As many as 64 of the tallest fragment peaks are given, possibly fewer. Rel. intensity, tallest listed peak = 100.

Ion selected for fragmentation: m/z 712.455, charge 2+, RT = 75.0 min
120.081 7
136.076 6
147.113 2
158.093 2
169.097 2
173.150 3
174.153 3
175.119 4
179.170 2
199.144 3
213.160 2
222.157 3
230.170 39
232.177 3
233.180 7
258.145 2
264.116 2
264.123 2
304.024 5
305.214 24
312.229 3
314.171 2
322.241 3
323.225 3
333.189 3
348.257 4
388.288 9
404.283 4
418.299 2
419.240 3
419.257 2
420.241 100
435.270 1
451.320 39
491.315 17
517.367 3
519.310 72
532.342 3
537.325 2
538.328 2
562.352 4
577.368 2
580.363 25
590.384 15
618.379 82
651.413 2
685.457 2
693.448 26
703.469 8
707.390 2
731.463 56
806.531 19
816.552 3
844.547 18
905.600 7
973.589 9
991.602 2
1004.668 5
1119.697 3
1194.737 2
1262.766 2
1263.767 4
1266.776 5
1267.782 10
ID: [TMTpro]-DVVLLEK[TMTpro]
Conf.: 99%
Bonds covered: 6 of 6 | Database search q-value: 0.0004 | Protein: Dimethylglycine dehydrogenase, mitochondrial (Dmgdh, Q63342) | Protein's organism: Rattus norvegicus | Precursor neutral mass: 1422.895 Da | Residues the ladder does not order: none
Fragment matches:
| m/z | ion |
|---|---|
| 199.14 | internal-VV |
| 213.16 | internal-VL |
| 305.21 | whole tag |
| 312.23 | internal-VVL |
| 420.24 | b1+ |
| 451.32 | y1+ |
| 491.32 | a2+ |
| 519.31 | b2+ |
| 562.35 | y2-H2O+ |
| 580.36 | y2+ |
| 590.38 | a3+ |
| 618.38 | b3+ |
| 693.45 | y3+ |
| 703.47 | a4+ |
| 731.46 | b4+ |
| 806.53 | y4+ |
| 816.55 | a5+ |
| 844.55 | b5+ |
| 905.60 | y5+ |
| 973.59 | b6+ |
| 1004.67 | y6+ |

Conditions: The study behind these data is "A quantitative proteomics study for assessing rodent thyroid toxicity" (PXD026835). The specimen is from Rattus norvegicus. Sample conditions: strain: Wistar (RjHan:WI), male; material: liver; fraction: 1. The sample was digested using trypsin. Spectra were recorded on Q Exactive HF using HCD fragmentation.